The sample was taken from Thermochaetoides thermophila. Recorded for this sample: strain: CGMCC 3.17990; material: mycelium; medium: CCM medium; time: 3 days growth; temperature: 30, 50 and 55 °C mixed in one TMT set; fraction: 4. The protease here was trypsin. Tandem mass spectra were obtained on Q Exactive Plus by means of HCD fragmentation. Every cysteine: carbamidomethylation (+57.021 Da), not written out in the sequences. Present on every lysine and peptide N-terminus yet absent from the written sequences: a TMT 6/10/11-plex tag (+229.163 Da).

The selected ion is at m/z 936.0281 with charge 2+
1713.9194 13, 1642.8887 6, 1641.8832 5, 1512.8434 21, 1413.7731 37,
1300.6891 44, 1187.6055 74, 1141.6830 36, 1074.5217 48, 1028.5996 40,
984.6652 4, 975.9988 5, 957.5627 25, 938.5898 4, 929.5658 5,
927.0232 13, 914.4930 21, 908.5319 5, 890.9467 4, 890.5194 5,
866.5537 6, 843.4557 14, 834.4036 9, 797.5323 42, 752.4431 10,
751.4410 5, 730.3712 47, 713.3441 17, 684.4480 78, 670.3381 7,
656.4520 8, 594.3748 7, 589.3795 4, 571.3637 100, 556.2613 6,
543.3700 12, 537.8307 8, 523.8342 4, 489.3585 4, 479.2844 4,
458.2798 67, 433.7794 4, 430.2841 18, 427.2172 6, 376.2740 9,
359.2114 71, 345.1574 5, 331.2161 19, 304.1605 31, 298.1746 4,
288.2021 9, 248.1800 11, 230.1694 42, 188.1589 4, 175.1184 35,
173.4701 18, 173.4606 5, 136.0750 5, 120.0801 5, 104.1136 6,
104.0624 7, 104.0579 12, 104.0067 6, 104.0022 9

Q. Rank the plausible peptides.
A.
1) EVLILCALPSLEER	0.99

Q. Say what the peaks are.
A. y_1 175.1184, y_2 304.1605, y_6 730.3712, y_7 843.4557, y_8 914.4930, y_9 1074.5217, y_10 1187.6055, y_11 1300.6891, y_12 1413.7731, y_13 1512.8434, b_1 359.2114, b_2 458.2798, b_3 571.3637, b_4 684.4480, b_5 797.5323, b_6 957.5627, b_7 1028.5996, b_8 1141.6830, y_6-NH3 713.3441, a_1 331.2161, a_2 430.2841, a_3 543.3700, a_4 656.4520, a_6 929.5658, p-H2O^2+ 927.0232, LPS internal 298.1746, LCA internal 345.1574, PSLE internal 427.2172, PSLEE internal 556.2613, tag ion 230.1694

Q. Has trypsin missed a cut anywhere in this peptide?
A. It has none.

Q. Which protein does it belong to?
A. Acetyl-CoA carboxylase-like protein (CTHT_0021690, G0S3L5, Chaetomium thermophilum), residues 1027 to 1040.

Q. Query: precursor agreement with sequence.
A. Computed m/z 936.0291, giving -1.1 ppm error.